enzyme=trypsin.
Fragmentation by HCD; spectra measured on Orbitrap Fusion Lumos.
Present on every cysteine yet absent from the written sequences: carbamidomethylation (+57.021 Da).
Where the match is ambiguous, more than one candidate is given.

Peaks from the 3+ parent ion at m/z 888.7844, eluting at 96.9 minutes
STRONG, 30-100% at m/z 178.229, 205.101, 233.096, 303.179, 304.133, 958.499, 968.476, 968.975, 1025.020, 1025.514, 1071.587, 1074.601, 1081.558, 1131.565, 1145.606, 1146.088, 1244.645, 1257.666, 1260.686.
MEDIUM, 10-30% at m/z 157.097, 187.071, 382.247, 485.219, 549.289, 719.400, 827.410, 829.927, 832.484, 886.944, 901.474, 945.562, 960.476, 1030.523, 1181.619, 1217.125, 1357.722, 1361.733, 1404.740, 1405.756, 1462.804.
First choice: TMAAGALLYDNWILTAAHAVYDQR
How sure: secure
Modifications: none
Elemental formula: C120H182N32O35S
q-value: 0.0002
Precursor neutral mass: 2663.331 Da
Fragment annotation:
* 205.101 = a2
* 233.096 = b2
* 303.179 = y2
* 304.133 = b3
* 485.219 = b6-H2O
* 886.944 = y15++
* 968.476 = y16++
* 968.975 = y16++ iso1
* 1025.020 = y17++
* 1025.514 = y17++ iso1
* 1030.523 = y9
* 1081.558 = y18++
* 1131.565 = y10
* 1145.606 = y20++
* 1244.645 = y11
* 1357.722 = y12
Looks chimeric with: DSITTWEILAVSLSDK [z=2] - y5 549.289, y7 719.400, y8 832.484, y9 945.562, y11 1260.686, y12 1361.733